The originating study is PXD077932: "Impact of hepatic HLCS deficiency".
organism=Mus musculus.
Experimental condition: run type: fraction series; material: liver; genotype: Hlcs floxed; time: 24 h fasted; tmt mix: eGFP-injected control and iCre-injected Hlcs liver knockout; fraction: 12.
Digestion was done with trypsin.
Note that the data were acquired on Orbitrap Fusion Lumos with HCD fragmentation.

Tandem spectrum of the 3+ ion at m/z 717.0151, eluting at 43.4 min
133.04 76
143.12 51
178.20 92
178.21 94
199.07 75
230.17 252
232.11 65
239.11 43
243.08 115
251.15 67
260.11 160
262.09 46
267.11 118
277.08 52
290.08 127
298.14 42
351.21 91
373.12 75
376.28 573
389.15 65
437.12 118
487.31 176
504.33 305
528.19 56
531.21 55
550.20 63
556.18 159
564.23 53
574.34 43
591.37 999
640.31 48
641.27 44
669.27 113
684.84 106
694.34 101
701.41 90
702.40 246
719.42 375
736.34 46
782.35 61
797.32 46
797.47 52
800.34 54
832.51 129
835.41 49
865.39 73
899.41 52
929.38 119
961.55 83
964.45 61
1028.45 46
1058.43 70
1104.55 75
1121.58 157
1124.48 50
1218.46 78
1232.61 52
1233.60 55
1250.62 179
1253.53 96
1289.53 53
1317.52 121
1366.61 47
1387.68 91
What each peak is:
mz,ion
133.04,imm C(cam)
230.17,tag ion
232.11,a2
239.11,int. HE-CO
251.15,int. LH
260.11,b2
262.09,int. C[Carbamidomethyl]E-CO
267.11,int. HE
277.08,int. EM[Oxidation]
290.08,int. C[Carbamidomethyl]E
351.21,y4-H2O^2+
376.28,y1
389.15,b3
437.12,int. C[Carbamidomethyl]EM[Oxidation]
487.31,y2-NH3
504.33,y2
550.20,int. C[Carbamidomethyl]EM[Oxidation]L
556.18,int. HEC[Carbamidomethyl]E
574.34,y3-NH3
591.37,y3
694.34,y9^2+
701.41,y4-H2O
702.40,y4-NH3
719.42,y4
832.51,y5
835.41,b7-CH4SO
899.41,b7
961.55,y6
964.45,b8-CH4SO
1028.45,b8
1104.55,y7-NH3
1121.58,y7
1124.48,b9-CH4SO
1232.61,y8-H2O
1233.60,y8-NH3
1250.62,y8
1253.53,b10-CH4SO
1289.53,a10
1317.52,b10
1366.61,b11-CH4SO
1387.68,y9
Leading candidate: VC[Carbamidomethyl]EM[Oxidation]LLHEC[Carbamidomethyl]ELQSQK[TMT6plex]
Estimated probability: 99%
Modifications: carbamidomethylation on C2, oxidation on M4, carbamidomethylation on C9 and a TMT 6/10/11-plex tag on K15
Molecular formula: C86[13C]4H150N23[15N]O30S3
Calculated monoisotopic mass: 2148.0216 Da
Precursor mass error: +0.9 ppm
Share of listed intensity explained: 78%
Backbone bonds with an ion: 11 of 14
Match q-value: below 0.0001
From protein: SEC14-like protein 4 (Sec14l4, Q8R0F9)
Organism: Mus musculus
Stretches of unproven order: V1-C2, M4-L6